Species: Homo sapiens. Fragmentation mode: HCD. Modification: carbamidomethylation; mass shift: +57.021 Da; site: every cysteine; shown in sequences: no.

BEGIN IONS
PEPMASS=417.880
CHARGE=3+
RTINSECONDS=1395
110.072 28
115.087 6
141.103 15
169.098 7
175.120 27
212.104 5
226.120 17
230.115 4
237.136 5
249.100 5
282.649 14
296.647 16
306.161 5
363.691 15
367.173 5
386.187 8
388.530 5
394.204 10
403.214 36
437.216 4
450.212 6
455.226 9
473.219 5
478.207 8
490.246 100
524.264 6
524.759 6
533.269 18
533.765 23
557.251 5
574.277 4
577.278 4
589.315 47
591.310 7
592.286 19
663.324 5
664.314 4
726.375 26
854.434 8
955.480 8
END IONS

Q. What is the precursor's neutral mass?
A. The m/z less the proton mass (1.00728), all multiplied by 3, is 1250.618 Da.

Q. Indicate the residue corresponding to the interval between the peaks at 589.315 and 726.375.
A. For a gap of 137.060, the match is histidine (H), with residue mass 137.059.

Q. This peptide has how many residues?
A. 11 residues.

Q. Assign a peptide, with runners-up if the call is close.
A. APQTQHVSPMR - 0.99

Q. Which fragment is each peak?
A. {"y4": 490.246, "y5": 589.315, "y3": 403.214, "imm H": 110.072, "y1": 175.120, "y6": 726.375, "y9-NH3²⁺": 533.765, "PQTQH internal": 592.286, "y9-H2O²⁺": 533.269, "PQ internal": 226.120, "y6²⁺": 363.691, "a2": 141.103, "y10³⁺": 394.204, "PQTQ internal": 455.226, "y3-NH3": 386.187, "y8": 955.480, "y7": 854.434, "b2": 169.098, "QT-H2O internal": 212.104, "y4-NH3": 473.219, "b6": 663.324, "HV internal": 237.136, "TQH internal": 367.173, "y2": 306.161, "QT internal": 230.115}